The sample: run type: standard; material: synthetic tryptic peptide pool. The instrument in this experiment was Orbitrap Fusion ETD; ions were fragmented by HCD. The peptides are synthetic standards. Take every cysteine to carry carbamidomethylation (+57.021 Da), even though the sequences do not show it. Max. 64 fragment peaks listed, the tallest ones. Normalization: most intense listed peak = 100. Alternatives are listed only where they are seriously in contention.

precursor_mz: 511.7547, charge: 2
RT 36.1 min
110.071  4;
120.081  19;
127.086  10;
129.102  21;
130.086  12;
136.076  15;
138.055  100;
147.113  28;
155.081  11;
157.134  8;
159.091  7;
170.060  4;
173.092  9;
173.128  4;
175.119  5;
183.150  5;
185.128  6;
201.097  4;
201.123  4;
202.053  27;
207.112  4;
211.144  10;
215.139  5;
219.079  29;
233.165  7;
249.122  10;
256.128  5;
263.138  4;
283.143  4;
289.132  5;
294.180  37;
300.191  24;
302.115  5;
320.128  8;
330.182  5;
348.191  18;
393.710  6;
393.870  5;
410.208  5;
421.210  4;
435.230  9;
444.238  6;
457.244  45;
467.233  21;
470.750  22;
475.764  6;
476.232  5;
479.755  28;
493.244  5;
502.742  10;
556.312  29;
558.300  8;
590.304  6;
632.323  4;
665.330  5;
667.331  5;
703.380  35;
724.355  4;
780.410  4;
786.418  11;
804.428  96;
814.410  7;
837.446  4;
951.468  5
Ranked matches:
#1 AM[+15.9949]TFVYFK: 0.99
Mods: oxidation on M2
Chemical formula: C50H71N9O12S
Calculated mass: 1021.4943 Da
Matched intensity: 59%
Neutral mass: 1021.495 Da
Specificity: one end was not made by the enzyme
Order taken from the database: none
Peak assignments: 120.081 imm F, 129.102 y1-H2O+, 130.086 y1-NH3+, 136.076 imm Y, 147.113 y1+, 155.081 b2-CH4SO+, 219.079 b2+, 249.122 internal TF, 256.128 b3-CH4SO+, 263.138 internal VY, 294.180 y2+, 302.115 b3-H2O+, 320.128 b3+, 330.182 internal TFV-H2O, 348.191 internal TFV, 393.710 y6-H2O++, 410.208 internal FVY, 444.238 y7-CH4SO++, 457.244 y3+, 467.233 y7-H2O++, 476.232 y7++, 479.755 prec-CH4SO++, 556.312 y4+, 665.330 b6-CH4SO+, 703.380 y5+, 786.418 y6-H2O+, 804.428 y6+, 951.468 y7+